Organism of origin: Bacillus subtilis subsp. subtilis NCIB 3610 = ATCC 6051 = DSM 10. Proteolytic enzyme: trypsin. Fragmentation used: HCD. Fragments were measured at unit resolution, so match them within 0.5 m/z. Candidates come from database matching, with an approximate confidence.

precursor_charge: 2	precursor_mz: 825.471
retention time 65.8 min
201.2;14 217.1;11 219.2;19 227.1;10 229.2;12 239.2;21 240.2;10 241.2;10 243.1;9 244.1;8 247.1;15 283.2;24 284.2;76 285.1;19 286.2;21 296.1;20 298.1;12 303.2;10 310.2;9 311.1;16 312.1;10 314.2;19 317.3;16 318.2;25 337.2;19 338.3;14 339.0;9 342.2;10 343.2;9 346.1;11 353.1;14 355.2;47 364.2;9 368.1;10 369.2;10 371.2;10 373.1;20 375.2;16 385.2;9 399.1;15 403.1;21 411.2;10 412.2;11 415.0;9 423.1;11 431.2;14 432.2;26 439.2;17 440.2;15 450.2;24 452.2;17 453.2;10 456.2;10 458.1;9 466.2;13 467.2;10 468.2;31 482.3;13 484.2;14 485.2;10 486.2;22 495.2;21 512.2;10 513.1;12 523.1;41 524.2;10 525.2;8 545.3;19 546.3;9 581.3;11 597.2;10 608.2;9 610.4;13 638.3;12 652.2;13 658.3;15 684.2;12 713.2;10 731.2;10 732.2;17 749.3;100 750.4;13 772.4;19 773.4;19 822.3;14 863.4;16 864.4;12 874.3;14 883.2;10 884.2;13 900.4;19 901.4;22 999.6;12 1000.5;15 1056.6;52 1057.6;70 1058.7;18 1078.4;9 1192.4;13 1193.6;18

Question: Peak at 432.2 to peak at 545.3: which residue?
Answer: gap=113.1; residue=leucine or isoleucine (L/I); residue mass=113.1

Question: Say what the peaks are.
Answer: 317.3: y3 +GLK, 432.2: y4 +D, 545.3: y5 +L, 658.3: y6 +L, 772.4: y7 +N, 900.4: y8 +Q, 999.6: y9 +V, 1056.6: y10 +G, 610.4: y11^2 +Y, 284.2: b3 +IAV, 431.2: b4 +F, 546.3: y5 isotope

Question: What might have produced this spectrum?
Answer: IAVFYGVQNLLDGLK [almost certain, 99%]